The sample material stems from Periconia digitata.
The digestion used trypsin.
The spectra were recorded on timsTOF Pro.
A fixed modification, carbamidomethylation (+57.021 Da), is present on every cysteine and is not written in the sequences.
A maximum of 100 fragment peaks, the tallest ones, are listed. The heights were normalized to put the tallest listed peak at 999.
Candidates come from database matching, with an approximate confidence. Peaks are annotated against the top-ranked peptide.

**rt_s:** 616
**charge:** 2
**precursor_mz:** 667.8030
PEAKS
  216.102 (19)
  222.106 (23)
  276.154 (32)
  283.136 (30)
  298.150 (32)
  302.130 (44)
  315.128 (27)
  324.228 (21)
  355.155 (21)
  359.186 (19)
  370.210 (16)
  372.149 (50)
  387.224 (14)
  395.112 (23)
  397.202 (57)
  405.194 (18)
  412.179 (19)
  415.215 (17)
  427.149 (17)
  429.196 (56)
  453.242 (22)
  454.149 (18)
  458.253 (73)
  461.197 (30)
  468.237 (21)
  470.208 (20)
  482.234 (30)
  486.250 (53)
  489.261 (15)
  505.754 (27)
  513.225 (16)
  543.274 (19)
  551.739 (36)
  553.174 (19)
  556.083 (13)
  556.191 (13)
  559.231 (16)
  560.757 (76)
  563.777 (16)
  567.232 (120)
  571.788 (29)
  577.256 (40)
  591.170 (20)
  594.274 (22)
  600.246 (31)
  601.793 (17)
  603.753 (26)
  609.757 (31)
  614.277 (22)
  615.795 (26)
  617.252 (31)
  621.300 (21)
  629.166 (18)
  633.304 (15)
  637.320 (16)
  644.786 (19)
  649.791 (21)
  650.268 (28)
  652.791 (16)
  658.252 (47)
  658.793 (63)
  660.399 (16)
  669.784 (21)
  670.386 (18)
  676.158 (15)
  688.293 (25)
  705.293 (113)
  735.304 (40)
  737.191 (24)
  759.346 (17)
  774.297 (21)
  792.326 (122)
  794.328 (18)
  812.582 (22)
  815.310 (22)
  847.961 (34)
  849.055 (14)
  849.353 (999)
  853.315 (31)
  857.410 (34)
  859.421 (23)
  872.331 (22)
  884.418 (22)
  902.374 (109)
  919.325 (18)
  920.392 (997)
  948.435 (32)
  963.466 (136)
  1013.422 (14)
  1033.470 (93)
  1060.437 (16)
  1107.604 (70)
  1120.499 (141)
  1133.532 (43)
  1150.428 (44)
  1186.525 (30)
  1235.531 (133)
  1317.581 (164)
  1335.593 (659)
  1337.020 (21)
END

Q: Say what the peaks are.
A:
y2 +EK	276.154
y3 +E	405.194
y6 +ENG	705.293
y7 +S	792.326
y8 +G	849.353
y9 +A	920.392
y10 +L	1033.470
y11 +S	1120.499
y11(2+)	560.757
y12 +D	1235.531
b3 +VDS	302.130
b4 +L	415.215
b5 +A	486.250
b6 +G	543.274
b8 +SE	759.346
y5-NH3	559.231
y9-H2O	902.374
y11-H2O(2+)	551.739
y12-NH3(2+)	609.757
b4-H2O	397.202
b5-H2O	468.237
precursor-H2O(2+)	658.793

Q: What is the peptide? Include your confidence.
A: VDSLAGSENGEEK (firm, 99%)

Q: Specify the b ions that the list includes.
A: b3, b4, b5, b6 and b8.

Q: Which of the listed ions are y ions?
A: y2, y3, y6, y7, y8, y9, y10, y11 and y12.

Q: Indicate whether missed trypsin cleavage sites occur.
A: None.

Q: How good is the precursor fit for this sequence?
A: Error -6.2 ppm vs. calculated m/z 667.8072.